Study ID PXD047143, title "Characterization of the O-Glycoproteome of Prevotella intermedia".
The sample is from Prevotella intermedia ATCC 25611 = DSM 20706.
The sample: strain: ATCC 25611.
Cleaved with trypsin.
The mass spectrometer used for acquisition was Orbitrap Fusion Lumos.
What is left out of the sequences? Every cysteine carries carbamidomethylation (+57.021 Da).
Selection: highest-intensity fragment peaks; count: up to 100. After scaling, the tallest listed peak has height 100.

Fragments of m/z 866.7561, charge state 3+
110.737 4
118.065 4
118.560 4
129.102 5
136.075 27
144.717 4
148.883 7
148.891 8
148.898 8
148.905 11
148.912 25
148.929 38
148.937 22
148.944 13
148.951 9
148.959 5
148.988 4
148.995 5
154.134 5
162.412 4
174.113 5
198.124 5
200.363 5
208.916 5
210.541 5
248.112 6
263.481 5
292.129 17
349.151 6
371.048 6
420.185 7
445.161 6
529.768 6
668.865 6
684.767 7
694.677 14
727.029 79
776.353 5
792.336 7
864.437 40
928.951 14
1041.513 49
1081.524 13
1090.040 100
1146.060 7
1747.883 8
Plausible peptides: {"AGYQPPQEPTLSAAEQEDLRNQR": "fairly high, 90%"}
Theoretical neutral mass: 2597.2470 Da
Matched intensity: 43%
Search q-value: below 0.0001
Neutral mass: 2597.246 Da
Order not shown by the fragments: A1-Y3, P6-Q7, P9-E15, Q16-R23
Ions assigned: 136.08 imm. Y | 292.13 b3 | 349.15 int(GYQ) | 420.19 b4 | 529.77 y8++ | 864.44 y15++ | 928.95 y16++ | 1041.51 y18++ | 1081.52 y19-NH3++ | 1090.04 y19++